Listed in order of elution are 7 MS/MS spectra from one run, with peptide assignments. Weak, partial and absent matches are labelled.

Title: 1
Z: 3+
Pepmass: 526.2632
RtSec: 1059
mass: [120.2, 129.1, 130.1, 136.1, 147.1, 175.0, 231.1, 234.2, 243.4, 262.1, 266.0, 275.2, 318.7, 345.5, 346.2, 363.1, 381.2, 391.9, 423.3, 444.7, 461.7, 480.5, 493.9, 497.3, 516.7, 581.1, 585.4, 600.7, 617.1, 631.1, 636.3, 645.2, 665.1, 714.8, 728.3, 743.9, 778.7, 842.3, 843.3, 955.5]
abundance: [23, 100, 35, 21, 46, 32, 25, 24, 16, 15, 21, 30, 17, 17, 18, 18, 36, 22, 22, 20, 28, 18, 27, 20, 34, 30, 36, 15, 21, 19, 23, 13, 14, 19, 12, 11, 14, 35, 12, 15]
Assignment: KHPDASVNFAEFSK (0.99)
Chemical formula: C71H105N19O22 | Monoisotopic mass: 1575.7682 Da | Share of listed intensity explained: 46%
Identified fragments:
F immonium: 120.2
y1-H2O: 129.1
y1: 147.1
y2: 234.2
b2: 266.0
b5 2+: 275.2
b6 2+: 318.7
b3-NH3: 346.2
b3: 363.1
y3: 381.2
y5: 581.1
b6: 636.3
y6: 728.3
y7: 842.3
y7 iso1: 843.3

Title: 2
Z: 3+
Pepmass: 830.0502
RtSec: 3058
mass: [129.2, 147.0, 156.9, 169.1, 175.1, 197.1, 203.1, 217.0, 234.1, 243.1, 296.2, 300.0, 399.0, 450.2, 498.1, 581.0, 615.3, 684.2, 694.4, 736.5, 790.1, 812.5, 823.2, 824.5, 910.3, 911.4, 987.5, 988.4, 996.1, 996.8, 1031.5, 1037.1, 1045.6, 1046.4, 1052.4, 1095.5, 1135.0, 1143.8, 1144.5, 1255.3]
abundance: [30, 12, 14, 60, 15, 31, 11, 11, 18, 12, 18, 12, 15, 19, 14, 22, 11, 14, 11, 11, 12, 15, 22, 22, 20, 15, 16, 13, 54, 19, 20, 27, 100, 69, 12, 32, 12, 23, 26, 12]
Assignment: SDPVVSYRETVSEESNQMCLSK (0.99)
Chemical formula: C102H166N28O40S2 | Monoisotopic mass: 2487.1258 Da | Share of listed intensity explained: 47%
Identified fragments:
y1: 147.0
b2: 203.1
y2-NH3: 217.0
y2: 234.1
b3: 300.0
b4: 399.0
y4: 450.2
b5: 498.1
y15 3+ or y5: 581.0
b14 2+: 790.1
y7: 823.2
y8: 910.3
y17 2+: 996.1
y18 2+: 1045.6
y19 2+: 1095.5
y20-NH3 2+ or y20-H2O 2+: 1135.0
y20 2+: 1143.8
y11: 1255.3

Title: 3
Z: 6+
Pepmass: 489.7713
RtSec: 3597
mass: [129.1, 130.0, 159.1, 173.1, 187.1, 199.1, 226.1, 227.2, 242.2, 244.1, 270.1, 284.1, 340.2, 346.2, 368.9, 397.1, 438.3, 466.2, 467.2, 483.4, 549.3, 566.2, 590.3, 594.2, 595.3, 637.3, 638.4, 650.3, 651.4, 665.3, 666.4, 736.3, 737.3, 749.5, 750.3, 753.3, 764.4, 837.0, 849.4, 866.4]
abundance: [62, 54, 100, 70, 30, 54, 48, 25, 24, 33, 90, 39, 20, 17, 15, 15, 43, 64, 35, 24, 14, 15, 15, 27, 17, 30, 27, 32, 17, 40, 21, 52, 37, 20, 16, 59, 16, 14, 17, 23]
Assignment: RIPVQAVWAGWGHASENPKLPELLHK (0.90)
Chemical formula: C136H209N39O34 | Monoisotopic mass: 2932.5824 Da | Share of listed intensity explained: 46%
Identified fragments:
a1 or y1-H2O: 129.1
W immonium: 159.1
y3 2+: 199.1
b2: 270.1
y2: 284.1
y6 2+: 368.9
y3: 397.1
b4: 466.2
a5: 566.2
b5: 594.2
b6: 665.3
b6 iso1: 666.4
y6: 736.3
b7: 764.4
y7: 849.4

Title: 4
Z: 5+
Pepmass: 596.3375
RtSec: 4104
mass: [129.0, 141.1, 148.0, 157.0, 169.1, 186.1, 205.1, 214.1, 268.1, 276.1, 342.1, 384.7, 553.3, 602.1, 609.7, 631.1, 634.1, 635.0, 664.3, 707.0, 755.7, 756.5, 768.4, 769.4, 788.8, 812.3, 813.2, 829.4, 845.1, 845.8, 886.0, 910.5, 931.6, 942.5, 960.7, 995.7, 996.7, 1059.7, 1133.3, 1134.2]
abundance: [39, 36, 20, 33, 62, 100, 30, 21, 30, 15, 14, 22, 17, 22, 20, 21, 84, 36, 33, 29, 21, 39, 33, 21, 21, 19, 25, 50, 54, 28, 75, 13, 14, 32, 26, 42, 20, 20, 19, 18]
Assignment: NVTMPAVFKAPIRPDIVNFVHTNLRK (0.90)
Chemical formula: C136H221N39O34S | Monoisotopic mass: 2976.6484 Da | Share of listed intensity explained: 36% | Protein: Large ribosomal subunit protein uL4B (rpl4-b, P02385)
Identified fragments:
y1-H2O: 129.0
a2: 186.1
b2: 214.1
y6 2+: 384.7
y5: 631.1
y17 3+: 664.3
y18 3+: 707.0
y6: 768.4
y6 iso1: 769.4
y22 3+: 845.1
y17 2+: 995.7
y18 2+ or b10: 1059.7
y19 2+: 1133.3

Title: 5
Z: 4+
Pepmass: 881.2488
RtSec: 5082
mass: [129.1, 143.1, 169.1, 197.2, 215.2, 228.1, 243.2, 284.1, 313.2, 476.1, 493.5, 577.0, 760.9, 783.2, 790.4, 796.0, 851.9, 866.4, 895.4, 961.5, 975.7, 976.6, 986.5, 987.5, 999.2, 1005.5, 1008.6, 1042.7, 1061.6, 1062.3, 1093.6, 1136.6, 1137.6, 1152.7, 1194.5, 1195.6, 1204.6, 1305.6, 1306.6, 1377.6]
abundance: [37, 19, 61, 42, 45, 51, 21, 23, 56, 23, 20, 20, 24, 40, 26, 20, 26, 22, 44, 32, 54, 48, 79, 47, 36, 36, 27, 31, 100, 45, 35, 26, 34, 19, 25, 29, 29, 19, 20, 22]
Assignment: IGGIGTVPVGRVETGVIKPGMVVTFAPVNVTTEVK (0.45); or IGGIGTVPVGRVETGVLKPGMVVTFAPVNVTTEVK (0.45)
Identified fragments for the first candidate:
y1-H2O: 129.1
a2: 143.1
b3: 228.1
y4: 476.1
y5: 577.0
y7: 790.4
y17 2+: 895.4
y28 3+: 975.7
y9: 986.5
y9 iso1: 987.5
y29 3+: 1008.6
y30 3+: 1042.7
y31 3+: 1061.6
y21 2+: 1093.6
y11: 1204.6
y12: 1305.6
y12 iso1: 1306.6

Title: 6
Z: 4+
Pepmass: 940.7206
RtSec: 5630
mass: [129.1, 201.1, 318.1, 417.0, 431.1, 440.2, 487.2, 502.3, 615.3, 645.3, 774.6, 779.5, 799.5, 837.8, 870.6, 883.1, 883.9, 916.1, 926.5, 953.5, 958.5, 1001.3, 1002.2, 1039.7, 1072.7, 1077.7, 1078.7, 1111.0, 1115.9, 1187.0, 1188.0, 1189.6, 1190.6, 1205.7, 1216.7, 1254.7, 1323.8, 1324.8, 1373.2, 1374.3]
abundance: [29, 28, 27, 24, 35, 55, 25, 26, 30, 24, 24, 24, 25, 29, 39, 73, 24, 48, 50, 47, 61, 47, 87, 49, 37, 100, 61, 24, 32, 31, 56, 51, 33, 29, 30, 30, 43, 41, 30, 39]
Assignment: LSDDVDLEQVANETHGHVGADLAALCSEAALQAIRK (0.90)
Chemical formula: C158H259N47O57S | Monoisotopic mass: 3758.8534 Da | Share of listed intensity explained: 51%
Identified fragments:
y1-H2O: 129.1
b2: 201.1
b4: 431.1
y4: 487.2
a5: 502.3
y5: 615.3
b6: 645.3
y15 2+: 779.5
y7: 799.5
y8: 870.6
y26 3+: 883.1
y27 3+: 916.1
y28 3+: 958.5
y31 3+: 1077.7
y32 3+: 1111.0
y22 2+ or b33 3+: 1115.9
y11: 1189.6
y11 iso1: 1190.6
y35 3+: 1216.7
y26 2+: 1323.8
y27 2+: 1373.2

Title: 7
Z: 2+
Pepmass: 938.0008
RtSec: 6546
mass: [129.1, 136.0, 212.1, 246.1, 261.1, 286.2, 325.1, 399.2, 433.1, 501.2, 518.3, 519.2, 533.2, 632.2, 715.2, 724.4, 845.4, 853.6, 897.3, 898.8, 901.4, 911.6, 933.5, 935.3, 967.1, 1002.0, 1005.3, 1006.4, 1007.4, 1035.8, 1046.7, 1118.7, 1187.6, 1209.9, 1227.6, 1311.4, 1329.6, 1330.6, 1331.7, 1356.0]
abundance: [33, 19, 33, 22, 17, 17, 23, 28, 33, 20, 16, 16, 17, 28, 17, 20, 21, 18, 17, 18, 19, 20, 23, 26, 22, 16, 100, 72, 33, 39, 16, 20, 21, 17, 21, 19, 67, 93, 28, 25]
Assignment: LGLDFPNLPYLVDGDVK (0.99)
Chemical formula: C88H135N19O26 | Monoisotopic mass: 1873.9826 Da | Share of listed intensity explained: 37%
Identified fragments:
y1-H2O: 129.1
Y immonium: 136.0
y2: 246.1
b4: 399.2
a5: 518.3
y5: 533.2
y6: 632.2
y9: 1005.3
y9 iso1: 1006.4
y10: 1118.7
y12: 1329.6

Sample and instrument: Organism(s): Xenopus laevis. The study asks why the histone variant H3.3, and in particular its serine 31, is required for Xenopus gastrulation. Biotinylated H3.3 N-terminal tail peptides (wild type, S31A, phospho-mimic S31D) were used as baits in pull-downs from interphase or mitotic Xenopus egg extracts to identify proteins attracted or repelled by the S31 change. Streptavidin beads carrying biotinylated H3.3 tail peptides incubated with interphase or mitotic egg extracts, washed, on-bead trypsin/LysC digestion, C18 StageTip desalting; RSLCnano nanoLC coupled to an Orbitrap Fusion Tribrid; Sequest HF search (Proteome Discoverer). Experimental condition: material: egg extract; extract: biotinylated H3.3 N-terminal tail peptide pull-down, streptavidin beads. Digestion protease: trypsin. Ion dissociation was performed by HCD. Fragment masses are of low resolution, good to about 0.5 m/z.